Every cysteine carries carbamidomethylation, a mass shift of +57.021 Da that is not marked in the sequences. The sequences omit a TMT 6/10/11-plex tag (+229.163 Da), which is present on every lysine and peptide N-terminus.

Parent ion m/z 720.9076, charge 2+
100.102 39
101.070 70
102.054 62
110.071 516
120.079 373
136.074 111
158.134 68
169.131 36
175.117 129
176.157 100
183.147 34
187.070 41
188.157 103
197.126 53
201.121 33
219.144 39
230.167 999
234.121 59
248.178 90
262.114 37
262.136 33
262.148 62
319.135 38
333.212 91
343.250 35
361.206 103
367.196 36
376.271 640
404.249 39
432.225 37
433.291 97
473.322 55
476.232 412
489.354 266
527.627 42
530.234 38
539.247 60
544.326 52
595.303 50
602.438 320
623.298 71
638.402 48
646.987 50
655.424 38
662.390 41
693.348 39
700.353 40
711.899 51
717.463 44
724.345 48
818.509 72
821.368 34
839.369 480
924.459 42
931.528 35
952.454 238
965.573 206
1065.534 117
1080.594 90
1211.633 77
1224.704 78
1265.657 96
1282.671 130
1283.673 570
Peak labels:
- immonium F, 120.079
- intact tag, 230.167
- a1, 333.212
- b1, 361.206
- y1, 376.271
- b2, 476.232
- y2, 489.354
- a3, 595.303
- y3, 602.438
- b3, 623.298
- prec-H2O++, 711.899
- y4, 717.463
- b4, 724.345
- y5, 818.509
- b5-H2O, 821.368
- b5, 839.369
- a6, 924.459
- b6, 952.454
- y6, 965.573
- b7, 1065.534
- y7, 1080.594
Assignment: MDFTDIIK (near certain, 99%)
Chemical formula: C60[13C]8H111N11[15N]2O18S | Monoisotopic mass: 1439.8100 Da | Intensity explained: 58% | Organism: Nematostella vectensis | Neutral mass: 1439.801 Da

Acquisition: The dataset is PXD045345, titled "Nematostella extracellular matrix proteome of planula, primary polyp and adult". Sample source (organism): Nematostella vectensis. Sample details: material: decellularized mesoglea (extracellular matrix). Protease used: trypsin. Spectra were acquired on Q Exactive.